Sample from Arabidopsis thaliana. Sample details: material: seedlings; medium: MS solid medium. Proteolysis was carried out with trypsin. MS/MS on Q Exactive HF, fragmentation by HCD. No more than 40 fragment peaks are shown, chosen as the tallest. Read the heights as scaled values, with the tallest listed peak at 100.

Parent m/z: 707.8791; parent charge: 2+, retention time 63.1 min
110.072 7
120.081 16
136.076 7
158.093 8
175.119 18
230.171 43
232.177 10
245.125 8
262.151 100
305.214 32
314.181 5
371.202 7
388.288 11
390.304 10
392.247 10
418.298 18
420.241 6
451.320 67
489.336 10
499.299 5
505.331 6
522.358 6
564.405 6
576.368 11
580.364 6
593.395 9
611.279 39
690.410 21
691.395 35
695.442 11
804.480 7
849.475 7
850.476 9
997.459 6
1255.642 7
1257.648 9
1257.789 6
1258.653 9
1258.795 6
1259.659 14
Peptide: [TMTpro]-LASIDSFDSR
Confidence in the match: high, 99%
Close rivals: n/a
Modifications: a TMTpro tag on the N-terminus | Chemical formula: C55[13C]7H100N14[15N]2O21 | Monoisotopic mass: 1413.7424 Da | Backbone bonds with an ion: 6 of 9 | Observed mass: 1413.744 Da | Order not fixed by the main ion series: I4-D5, S6-D8
Labelled peaks: 120.081 = imm F | 158.093 = y1-NH3+ | 175.119 = y1+ | 245.125 = y2-NH3+ | 262.151 = y2+ | 305.214 = cleaved tag | 390.304 = a1+ | 418.298 = b1+ | 489.336 = b2+ | 576.368 = b3+ | 611.279 = y5+ | 804.480 = b5+ | 997.459 = y9+